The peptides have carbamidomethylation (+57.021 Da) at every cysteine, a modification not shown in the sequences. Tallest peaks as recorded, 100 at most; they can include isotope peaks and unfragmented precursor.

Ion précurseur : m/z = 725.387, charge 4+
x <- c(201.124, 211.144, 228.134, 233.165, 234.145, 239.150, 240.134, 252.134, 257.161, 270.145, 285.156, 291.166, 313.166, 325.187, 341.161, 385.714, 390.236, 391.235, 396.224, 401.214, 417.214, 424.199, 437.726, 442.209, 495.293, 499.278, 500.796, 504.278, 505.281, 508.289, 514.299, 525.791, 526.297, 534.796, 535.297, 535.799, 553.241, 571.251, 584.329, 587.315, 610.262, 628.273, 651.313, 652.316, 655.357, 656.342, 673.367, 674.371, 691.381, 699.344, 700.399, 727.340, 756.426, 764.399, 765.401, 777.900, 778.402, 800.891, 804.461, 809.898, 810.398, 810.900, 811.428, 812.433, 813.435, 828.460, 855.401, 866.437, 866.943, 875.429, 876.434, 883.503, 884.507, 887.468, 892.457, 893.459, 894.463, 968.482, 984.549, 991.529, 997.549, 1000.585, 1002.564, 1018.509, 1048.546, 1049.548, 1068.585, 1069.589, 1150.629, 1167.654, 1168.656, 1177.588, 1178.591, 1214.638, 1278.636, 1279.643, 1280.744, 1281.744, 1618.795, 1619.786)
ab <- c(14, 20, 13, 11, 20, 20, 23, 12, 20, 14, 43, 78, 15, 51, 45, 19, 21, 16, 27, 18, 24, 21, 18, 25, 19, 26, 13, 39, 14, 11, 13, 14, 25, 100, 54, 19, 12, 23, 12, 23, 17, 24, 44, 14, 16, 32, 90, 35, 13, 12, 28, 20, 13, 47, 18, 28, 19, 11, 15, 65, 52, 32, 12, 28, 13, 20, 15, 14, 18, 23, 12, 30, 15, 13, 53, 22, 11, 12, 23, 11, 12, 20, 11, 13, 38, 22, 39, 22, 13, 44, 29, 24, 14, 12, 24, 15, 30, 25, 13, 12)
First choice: KQPATFPLNAVIPGWTEGVQLM[+15.9949]NVGSK
Estimated probability: 99%
Formula: C131H208N34O38S | Share of listed intensity explained: 85% | Species: Aliivibrio salmonicida | Stretches of unproven order: K1-Q2, P3-T5, P13-W15, S26-K27
Explained peaks:
b10^2+: 534.80
b6: 673.37
y3: 291.17
y15^2+: 809.90
b10^2+ M+1: 535.30
y8: 892.46
y15^2+ M+1: 810.40
int. PLN: 325.19
y7: 764.40
int. PGW: 341.16
b11: 1167.65
y6: 651.31
int. NAV: 285.16
b10: 1068.59
y5: 504.28
y10: 1048.55
b6 M+1: 674.37
b6-17: 656.34
y15^2+ M+2: 810.90
b8: 883.50
b12: 1280.74
b11 M+1: 1168.66
y15-64^2+: 777.90
y7-64: 700.40
int. PLNA: 396.22
b9^2+: 499.28
b5: 526.30
b12 M+1: 1281.74
int. PGWT: 442.21
y12: 1278.64
int. PATF: 417.21
y11: 1177.59
int. PGWTEG: 628.27
b2-17: 240.13
y8-17: 875.43
y10-64: 984.55
y6-64: 587.32
int. PGWTE: 571.25
b10 M+1: 1069.59
y8 M+1: 893.46
y10 M+1: 1049.55
y4: 390.24
b2: 257.16
y8-64: 828.46
b2-18: 239.15
y2: 234.15
int. PL: 211.14
y15-64^2+ M+1: 778.40
int. PLNAV: 495.29
b10^2+ M+2: 535.80
b7^2+: 385.71
y16^2+ M+1: 866.94
y8-18^2+: 437.73
y7 M+1: 765.40
b6-18: 655.36
b8 M+1: 884.51
y12 M+1: 1279.64
int. PAT: 270.15
y6 M+1: 652.32
y16^2+: 866.44
y11 M+1: 1178.59
y5 M+1: 505.28
b10-18^2+: 525.79
b11-17: 1150.63
int. LN: 228.13
y15: 1618.80
b11^2+: 584.33
int. PAT-18: 252.13
b9: 997.55
y8-17 M+1: 876.43
y15 M+1: 1619.79
y12-64: 1214.64
y8 M+2: 894.46
y15-18^2+: 800.89
b5-18: 508.29
y9: 991.53

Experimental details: Organism: Aliivibrio salmonicida LFI1238. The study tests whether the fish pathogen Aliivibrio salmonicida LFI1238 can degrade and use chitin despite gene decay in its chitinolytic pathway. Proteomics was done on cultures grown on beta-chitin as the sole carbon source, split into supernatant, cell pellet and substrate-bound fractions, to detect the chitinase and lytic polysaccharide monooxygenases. Experimental condition: strain: LFI1238; medium: minimal medium with 1% beta-chitin as sole carbon source; time: mid-exponential phase. Protease used: trypsin. The instrument in this experiment was Q Exactive; ions were fragmented by HCD.